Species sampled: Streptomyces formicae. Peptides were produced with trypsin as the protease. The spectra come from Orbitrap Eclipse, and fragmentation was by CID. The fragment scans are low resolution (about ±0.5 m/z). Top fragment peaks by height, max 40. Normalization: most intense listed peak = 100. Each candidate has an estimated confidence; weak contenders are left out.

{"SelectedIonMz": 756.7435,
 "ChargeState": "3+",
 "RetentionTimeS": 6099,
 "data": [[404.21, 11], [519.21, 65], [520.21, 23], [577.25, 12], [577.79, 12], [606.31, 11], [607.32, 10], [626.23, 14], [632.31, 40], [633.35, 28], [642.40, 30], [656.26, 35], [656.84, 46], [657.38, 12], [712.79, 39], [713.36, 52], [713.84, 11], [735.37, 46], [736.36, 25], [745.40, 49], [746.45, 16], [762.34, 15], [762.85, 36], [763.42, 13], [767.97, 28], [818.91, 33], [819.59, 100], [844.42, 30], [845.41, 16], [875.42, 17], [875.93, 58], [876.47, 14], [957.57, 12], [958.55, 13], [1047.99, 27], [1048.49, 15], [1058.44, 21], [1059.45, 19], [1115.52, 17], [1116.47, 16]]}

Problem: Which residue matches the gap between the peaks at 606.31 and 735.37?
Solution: Measured gap 129.06 versus residue mass 129.04: a match to glutamate (E).

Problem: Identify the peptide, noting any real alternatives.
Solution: [TMTpro]-WDEPPEGPVLVLLDQTR
Confidence: 99%

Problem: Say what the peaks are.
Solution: 404.21 [y3]; 519.21 [y4]; 520.21 [y4 isotope]; 577.79 [y10^2]; 606.31 [b2]; 632.31 [y5]; 656.26 [b9^2]; 713.36 [b10^2]; 735.37 [b3]; 736.36 [b3 isotope]; 745.40 [y6]; 746.45 [y6 isotope]; 762.85 [b11^2]; 818.91 [b12^2]; 844.42 [y7]; 845.41 [y7 isotope]; 875.93 [b13^2]; 957.57 [y8]; 1047.99 [b16^2]; 1058.44 [b6]; 1115.52 [b7]; 1116.47 [b7 isotope]

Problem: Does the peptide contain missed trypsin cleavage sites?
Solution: The peptide contains none.

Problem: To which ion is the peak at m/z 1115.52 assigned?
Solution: The signal at m/z 1115.52 is annotated b7: the first 7 residues (WDEPPEG), charge 1+.

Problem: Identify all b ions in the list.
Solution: b2, b3, b6, b7, b9, b10, b11, b12, b13 and b16.

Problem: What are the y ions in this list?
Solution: y3, y4, y5, y6, y7, y8 and y10.